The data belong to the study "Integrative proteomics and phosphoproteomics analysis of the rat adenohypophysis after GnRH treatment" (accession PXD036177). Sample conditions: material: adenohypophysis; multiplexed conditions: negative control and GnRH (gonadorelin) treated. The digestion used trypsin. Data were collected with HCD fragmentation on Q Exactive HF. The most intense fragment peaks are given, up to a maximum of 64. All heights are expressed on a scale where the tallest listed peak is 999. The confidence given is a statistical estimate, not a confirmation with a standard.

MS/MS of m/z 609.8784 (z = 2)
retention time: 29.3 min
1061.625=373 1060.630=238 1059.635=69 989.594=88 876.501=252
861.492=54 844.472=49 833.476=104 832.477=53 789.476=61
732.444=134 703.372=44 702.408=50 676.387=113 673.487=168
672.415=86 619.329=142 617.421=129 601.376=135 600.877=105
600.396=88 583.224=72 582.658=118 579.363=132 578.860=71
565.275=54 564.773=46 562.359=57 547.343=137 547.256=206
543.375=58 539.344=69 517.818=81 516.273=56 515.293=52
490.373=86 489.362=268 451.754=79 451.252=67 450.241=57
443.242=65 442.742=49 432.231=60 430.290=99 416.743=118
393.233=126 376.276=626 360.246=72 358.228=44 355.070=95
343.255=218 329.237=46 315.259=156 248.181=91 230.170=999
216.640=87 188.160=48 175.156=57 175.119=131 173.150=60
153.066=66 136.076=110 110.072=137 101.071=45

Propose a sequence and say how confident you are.
(+229.16)-ISIEGNK(+229.16) - 90%

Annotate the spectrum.
intact tag at 230.170, a(1) at 315.259, b(1) at 343.255, y(1) at 376.276, b(2) at 430.290, b(3) at 543.375, y(3) at 547.343, precursor-H2O++ at 600.877, precursor-H2O++ 13C at 601.376, b(4) at 672.415, y(4) at 676.387, y(5) at 789.476, y(6) at 876.501

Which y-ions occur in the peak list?
y1, y3, y4, y5 and y6.

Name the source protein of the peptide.
Protein IWS1 homolog (RGD1304762, A6J2Q0), residues 288 to 294 (shared; other genes: 1).

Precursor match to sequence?
The deviation from the calculated m/z of 609.8765 is +3.0 ppm.

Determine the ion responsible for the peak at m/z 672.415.
m/z 672.415: b(4), the first 4 residues (ISIE), charge 1+.